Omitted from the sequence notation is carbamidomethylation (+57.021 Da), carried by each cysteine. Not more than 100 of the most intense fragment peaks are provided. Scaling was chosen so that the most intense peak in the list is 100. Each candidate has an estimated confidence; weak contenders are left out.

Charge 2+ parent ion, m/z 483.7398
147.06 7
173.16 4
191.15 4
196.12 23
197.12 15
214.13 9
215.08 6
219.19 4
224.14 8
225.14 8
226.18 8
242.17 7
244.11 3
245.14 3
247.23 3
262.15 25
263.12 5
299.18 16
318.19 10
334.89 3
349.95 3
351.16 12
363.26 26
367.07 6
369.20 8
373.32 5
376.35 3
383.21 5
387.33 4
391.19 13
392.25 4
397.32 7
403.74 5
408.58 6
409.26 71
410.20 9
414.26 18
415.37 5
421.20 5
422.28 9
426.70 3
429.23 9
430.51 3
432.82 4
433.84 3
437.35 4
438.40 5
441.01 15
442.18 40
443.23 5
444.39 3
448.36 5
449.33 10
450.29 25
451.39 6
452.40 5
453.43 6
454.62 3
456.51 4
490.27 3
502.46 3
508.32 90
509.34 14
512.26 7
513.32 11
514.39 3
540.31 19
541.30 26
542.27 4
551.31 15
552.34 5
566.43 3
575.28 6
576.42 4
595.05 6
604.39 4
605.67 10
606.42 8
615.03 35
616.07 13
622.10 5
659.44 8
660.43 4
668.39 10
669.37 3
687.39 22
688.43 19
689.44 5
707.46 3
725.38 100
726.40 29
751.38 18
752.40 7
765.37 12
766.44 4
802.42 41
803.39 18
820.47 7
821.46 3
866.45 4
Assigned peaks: y1 +K 147.06, y2 +D 262.15, y3 +F 409.26, y4 +V 508.32, y5 +C 668.39, y6 +G 725.38, y6^2 363.26, b2 +QI 242.17, b3 +G 299.18, y3-H2O 391.19, y4-H2O 490.27, b2-H2O 224.14, b4-NH3 442.18, b5-H2O 540.31, b5-NH3 541.30, b6-H2O 687.39, b7-H2O 802.42, a2 214.13, y3 isotope 410.20, b4-NH3 isotope 443.23, y4 isotope 509.34, b5-NH3 isotope 542.27, y5 isotope 669.37, y6 isotope 726.40
Putative IDs:
- QIGCVFDK | 99%
PTMs: only the fixed ones | Bonds covered: 6 of 7 | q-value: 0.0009 | Protein match: Uncharacterized protein (mhp539, Q600B7) | Precursor neutral mass: 965.465 Da | Stretches of unproven order: Q1-I2

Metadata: Organisms in this study: Mesomycoplasma hyopneumoniae 232 and Mycoplasma feriruminatoris. The sample: strain: 232; material: cells; medium: Hayflick medium without glucose with 0.5% sodium pyruvate; time: 48 h growth. The proteins underwent trypsin digestion. Acquired on LTQ Orbitrap Velos with CID. Fragments were measured at unit resolution, so match them within 0.5 m/z.